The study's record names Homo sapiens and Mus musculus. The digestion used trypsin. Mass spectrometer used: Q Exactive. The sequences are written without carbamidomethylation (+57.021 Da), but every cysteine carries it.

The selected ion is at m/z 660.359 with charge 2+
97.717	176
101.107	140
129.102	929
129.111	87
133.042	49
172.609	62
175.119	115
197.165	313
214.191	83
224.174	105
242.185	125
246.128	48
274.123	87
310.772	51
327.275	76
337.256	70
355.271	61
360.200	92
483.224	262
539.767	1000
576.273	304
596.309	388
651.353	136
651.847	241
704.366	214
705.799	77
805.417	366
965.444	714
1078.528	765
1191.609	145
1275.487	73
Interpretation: KILCTKSENAR
Confidence in the match: very strong
Chemical formula: C54H98N18O18S; Calculated mass: 1318.7027 Da; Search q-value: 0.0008; Organism: Homo sapiens; Order taken from the database: S7-E8, N9-A10
What each peak is: y9^2 at 539.77, y9 at 1078.53, y8 at 965.44, y10^2 at 596.31, y7 at 805.42, y5 at 576.27, y8^2 at 483.22, prec-NH3^2 at 651.85, y6 at 704.37, y10 at 1191.61, a1 at 101.11, prec-H2O^2 at 651.35, b2 at 242.19, y1 at 175.12, b2-H2O at 224.17, y3 at 360.20, internal LC at 274.12, a2 at 214.19, a3 at 327.28, b3-H2O at 337.26, b3 at 355.27, immonium C(cam) at 133.04, internal LC-CO at 246.13